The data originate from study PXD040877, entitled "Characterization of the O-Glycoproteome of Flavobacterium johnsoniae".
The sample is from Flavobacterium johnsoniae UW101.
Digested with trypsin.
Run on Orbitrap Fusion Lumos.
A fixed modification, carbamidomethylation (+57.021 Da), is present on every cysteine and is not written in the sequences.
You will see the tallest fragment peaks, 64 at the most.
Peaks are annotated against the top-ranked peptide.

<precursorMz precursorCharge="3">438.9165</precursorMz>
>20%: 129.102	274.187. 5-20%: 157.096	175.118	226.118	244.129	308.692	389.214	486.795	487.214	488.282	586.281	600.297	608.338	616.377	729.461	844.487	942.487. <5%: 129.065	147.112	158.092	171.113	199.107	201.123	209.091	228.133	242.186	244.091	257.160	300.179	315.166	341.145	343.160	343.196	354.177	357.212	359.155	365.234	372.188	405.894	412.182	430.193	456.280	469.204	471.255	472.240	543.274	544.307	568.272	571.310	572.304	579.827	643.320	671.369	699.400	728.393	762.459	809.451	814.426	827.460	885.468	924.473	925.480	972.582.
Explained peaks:
274.187	y_2
129.102	a_2
616.377	y_5
488.282	y_4
844.487	y_7
608.338	y_11^2
729.461	y_6
389.214	y_3
175.118	y_1
157.096	b_2
244.129	int. DK
486.795	y_8^2
308.692	y_5^2
586.281	b_6
359.155	int. DKD
430.193	int. ADKD
544.307	y_9^2
827.460	b_8
568.272	b_6-H2O
300.179	y_5-NH3^2
343.160	b_4
365.234	y_6^2
372.188	y_3-NH3
257.160	y_2-NH3
456.280	int. DIKV
129.065	int. GA
471.255	b_5
405.894	y_11^3
809.451	b_8-H2O
472.240	int. DKDI
315.166	a_4
972.582	y_8
579.827	y_10^2
343.196	int. KVD
244.091	int. GAD
158.092	y_1-NH3
242.186	int. IK
228.133	b_3
571.310	y_10-NH3^2
357.212	int. KDI
Proposed sequence: VGADKDIKVDVR
Confidence in the match: 0.99
Alternatives: nothing close
Matched intensity: 81%; Bonds covered: 11 of 11; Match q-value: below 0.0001; From protein: Two component, sigma54 specific, transcriptional regulator, Fis family (Fjoh_5047, A5F9S0); Residues: 265-276; Residues the ladder does not order: none